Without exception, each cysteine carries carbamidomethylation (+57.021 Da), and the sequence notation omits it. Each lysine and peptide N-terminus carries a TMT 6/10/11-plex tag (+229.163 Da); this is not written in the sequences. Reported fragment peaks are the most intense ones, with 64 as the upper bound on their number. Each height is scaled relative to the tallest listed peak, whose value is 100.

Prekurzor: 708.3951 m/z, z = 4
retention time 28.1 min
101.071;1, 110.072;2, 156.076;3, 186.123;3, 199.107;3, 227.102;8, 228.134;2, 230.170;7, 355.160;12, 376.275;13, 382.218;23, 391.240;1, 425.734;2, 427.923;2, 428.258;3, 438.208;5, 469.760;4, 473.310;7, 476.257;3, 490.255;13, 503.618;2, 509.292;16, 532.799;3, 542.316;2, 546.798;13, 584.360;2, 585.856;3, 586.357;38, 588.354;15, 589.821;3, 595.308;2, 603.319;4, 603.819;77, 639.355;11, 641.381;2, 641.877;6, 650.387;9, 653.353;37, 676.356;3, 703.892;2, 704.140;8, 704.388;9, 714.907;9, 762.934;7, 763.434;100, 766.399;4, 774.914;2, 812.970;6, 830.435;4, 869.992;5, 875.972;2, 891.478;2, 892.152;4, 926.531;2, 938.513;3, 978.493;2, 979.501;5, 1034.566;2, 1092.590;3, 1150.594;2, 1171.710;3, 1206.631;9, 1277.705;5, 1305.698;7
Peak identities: y1 +K (376.275); y3 +PD (588.354); y4²⁺ +K (473.310); y6 +PE (1171.710); y6²⁺ (586.357); y6³⁺ (391.240); y7²⁺ +Q (650.387); y8²⁺ +E (714.907); y9³⁺ +P (509.292); y10²⁺ +V (812.970); y10³⁺ (542.316); y11²⁺ +N (869.992); y12²⁺ +I (926.531); y14²⁺ +SE (1034.566); b4 (763.434); b4²⁺ (382.218); b5²⁺ +S (425.734); b6 +E (979.501); b6²⁺ (490.255); b7 +I (1092.590); b7²⁺ (546.798); b8 +N (1206.631); b8²⁺ (603.819); b9 +V (1305.698); b9²⁺ (653.353); b11²⁺ +PE (766.399); b12²⁺ +Q (830.435); y7-H2O²⁺ (641.381); y7-NH3²⁺ (641.877); b8-NH3²⁺ (595.308); a9 (1277.705); precursor-H2O⁴⁺ (703.892); precursor-NH3⁴⁺ (704.140); int. PE-CO (199.107); int. PE (227.102); int. IN (228.134); int. PEQ (355.160); int. PEK (584.360); int. PEQPEK (938.513); Q immonium (101.071); whole tag (230.170); precursor-NH3⁴⁺ 13C (704.388)
Shortlist: {"RYVDSEINVPEQPEKPDK": "99%"}
Mods: only the fixed ones
Calculated mass: 2829.5481 Da
Protein match: DNA-directed RNA polymerase subunit beta' (rpoC, A0A6P1ZI03)
Residues: 1353-1370
Neutral mass: 2829.551 Da

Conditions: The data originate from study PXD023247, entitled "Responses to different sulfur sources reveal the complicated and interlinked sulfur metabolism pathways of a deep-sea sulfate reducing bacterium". Biological source: Oceanidesulfovibrio marinus. The sample: run type: fraction series; strain: CS1; material: cells. Proteolysis was carried out with trypsin. Precursors were fragmented using HCD; instrument: Q Exactive Plus.